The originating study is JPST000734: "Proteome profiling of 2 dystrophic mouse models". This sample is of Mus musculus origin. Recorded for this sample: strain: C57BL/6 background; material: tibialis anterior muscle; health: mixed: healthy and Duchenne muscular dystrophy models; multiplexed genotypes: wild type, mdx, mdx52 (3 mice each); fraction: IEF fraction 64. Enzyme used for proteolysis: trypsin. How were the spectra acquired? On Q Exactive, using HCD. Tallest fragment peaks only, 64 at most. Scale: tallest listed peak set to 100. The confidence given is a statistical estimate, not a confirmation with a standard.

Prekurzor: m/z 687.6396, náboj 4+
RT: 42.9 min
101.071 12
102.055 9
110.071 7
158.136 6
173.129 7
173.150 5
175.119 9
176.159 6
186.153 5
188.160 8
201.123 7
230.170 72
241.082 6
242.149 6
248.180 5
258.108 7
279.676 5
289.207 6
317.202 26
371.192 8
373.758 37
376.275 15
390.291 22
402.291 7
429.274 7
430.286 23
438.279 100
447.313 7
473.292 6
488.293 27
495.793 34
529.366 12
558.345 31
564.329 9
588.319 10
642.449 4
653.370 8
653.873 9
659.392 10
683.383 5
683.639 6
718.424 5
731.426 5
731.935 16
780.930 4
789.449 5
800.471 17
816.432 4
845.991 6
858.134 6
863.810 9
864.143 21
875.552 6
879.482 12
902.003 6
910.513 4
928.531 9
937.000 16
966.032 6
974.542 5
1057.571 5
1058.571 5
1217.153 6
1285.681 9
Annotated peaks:
* 438.279 = y_5^2
* 230.170 = whole tag
* 373.758 = y_4^2
* 495.793 = y_6^2
* 558.345 = b_3
* 488.293 = y_8^3
* 317.202 = b_1
* 430.286 = b_2
* 800.471 = b_5
* 937.000 = b_12^2
* 731.935 = y_8^2
* 376.275 = y_1
* 529.366 = y_2-17
* 101.071 = imm(Q)
* 879.482 = b_11^2
* 588.319 = int DK(tmt)D
* 928.531 = b_6
* 102.055 = imm(E)
* 1285.681 = b_9
* 564.329 = y_10^3
* 371.192 = int IQE
* 402.291 = a_2
* 258.108 = int QE
* 173.129 = int SL-28
* 429.274 = y_5-18^2
* 201.123 = int SL
* 289.207 = a_1
* 875.552 = y_5
* 242.149 = int IQ
* 845.991 = y_10^2
* 683.639 = precursor-17^4 M+1
* 473.292 = int DK(tmt)
* 966.032 = y_12-17^2
* 902.003 = y_11-17^2
* 1058.571 = b_7 M+1
* 1057.571 = b_7
* 974.542 = y_12^2
* 683.383 = precursor-17^4
* 789.449 = y_9^2
* 780.930 = y_9-17^2
* 642.449 = y_3-17
* 910.513 = y_11^2
Best candidate: (tmt)-SIQEIQELDK(tmt)DDESLR(me)K(tmt)
Match probability: 85%
Mods: a TMT 6/10/11-plex tag on the N-terminus, a TMT 6/10/11-plex tag on K10, methylation on R16 and a TMT 6/10/11-plex tag on K17
Chemical formula: C110[13C]12H206N27[15N]3O40
Monoisotopic mass: 2746.5321 Da
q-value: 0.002
Protein match: Rho GDP-dissociation inhibitor 1 (Arhgdia, Q99PT1)
Taxon: Mus musculus
Order not fixed by the main ion series: E4-I5, K10-D11, S14-R16